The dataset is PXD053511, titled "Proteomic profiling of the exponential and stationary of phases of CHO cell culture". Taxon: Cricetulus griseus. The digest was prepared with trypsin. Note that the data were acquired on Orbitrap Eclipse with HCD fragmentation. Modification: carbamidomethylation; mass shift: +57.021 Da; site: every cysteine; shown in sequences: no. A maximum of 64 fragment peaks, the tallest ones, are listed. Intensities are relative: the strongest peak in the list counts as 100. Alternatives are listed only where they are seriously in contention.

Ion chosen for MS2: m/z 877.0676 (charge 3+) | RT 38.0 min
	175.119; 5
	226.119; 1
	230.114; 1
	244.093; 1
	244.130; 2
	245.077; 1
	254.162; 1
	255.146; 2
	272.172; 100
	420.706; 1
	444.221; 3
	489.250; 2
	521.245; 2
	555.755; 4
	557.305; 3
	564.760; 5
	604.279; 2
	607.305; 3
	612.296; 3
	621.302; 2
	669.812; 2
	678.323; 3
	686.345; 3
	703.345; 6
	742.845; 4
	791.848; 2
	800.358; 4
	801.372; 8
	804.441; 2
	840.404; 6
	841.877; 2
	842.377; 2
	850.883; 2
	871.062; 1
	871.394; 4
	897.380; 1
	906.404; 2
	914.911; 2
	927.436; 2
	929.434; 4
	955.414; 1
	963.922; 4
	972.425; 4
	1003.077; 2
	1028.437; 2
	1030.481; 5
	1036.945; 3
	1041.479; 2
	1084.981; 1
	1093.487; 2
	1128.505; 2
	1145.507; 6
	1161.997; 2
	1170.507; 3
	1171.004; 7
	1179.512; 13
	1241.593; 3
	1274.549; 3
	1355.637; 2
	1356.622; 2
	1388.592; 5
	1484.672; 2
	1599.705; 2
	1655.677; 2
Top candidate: KDTQMVHSNSLNEDTQDELGDPR - 99%
Modified residues: none
Molecular formula: C105H169N33O44S
Calculated mass: 2628.1722 Da
Cleavages seen: 18 of 22
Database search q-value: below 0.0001
Stretches of unproven order: K1-D2, T3-M5, G20-D21
Marked peaks:
	175.119; 5 y(1)
	226.119; 1 b(2)-H2O
	230.114; 1 internal-TQ
	244.093; 1 internal-NE
	244.130; 2 b(2)
	245.077; 1 internal-ED
	254.162; 1 y(2)-H2O
	255.146; 2 y(2)-NH3
	272.172; 100 y(2)
	420.706; 1 b(7)(2+)
	444.221; 3 y(4)
	489.250; 2 ?
	521.245; 2 b(9)(2+)
	555.755; 4 b(10)-H2O(2+)
	557.305; 3 y(5)
	564.760; 5 b(10)(2+)
	604.279; 2 b(5)
	607.305; 3 ?
	612.296; 3 b(11)-H2O(2+)
	621.302; 2 b(11)(2+)
	669.812; 2 b(12)-NH3(2+)
	678.323; 3 b(12)(2+)
	686.345; 3 y(6)
	703.345; 6 b(6)
	742.845; 4 b(13)(2+)
	791.848; 2 b(14)-NH3(2+)
	800.358; 4 b(14)(2+)
	801.372; 8 y(7)
	804.441; 2 ?
	840.404; 6 b(7)
	841.877; 2 b(15)-H2O(2+)
	842.377; 2 b(15)-H2O(2+)+i
	850.883; 2 b(15)(2+)
	871.062; 1 p-H2O(3+)
	871.394; 4 p-NH3(3+)
	897.380; 1 ?
	906.404; 2 b(16)-NH3(2+)
	914.911; 2 b(16)(2+)
	927.436; 2 b(8)
	929.434; 4 y(8)
	955.414; 1 y(17)-NH3(2+)
	963.922; 4 y(17)(2+)
	972.425; 4 b(17)(2+)
	1003.077; 2 ?
	1028.437; 2 b(18)-NH3(2+)
	1030.481; 5 y(9)
	1036.945; 3 b(18)(2+)
	1041.479; 2 b(9)
	1084.981; 1 b(19)-NH3(2+)
	1093.487; 2 b(19)(2+)
	1128.505; 2 b(10)
	1145.507; 6 y(10)
	1161.997; 2 ?
	1170.507; 3 b(21)-H2O(2+)
	1171.004; 7 b(21)-NH3(2+)
	1179.512; 13 b(21)(2+)
	1241.593; 3 b(11)
	1274.549; 3 y(11)
	1355.637; 2 b(12)
	1356.622; 2 ?
	1388.592; 5 y(12)
	1484.672; 2 b(13)
	1599.705; 2 b(14)
	1655.677; 2 ?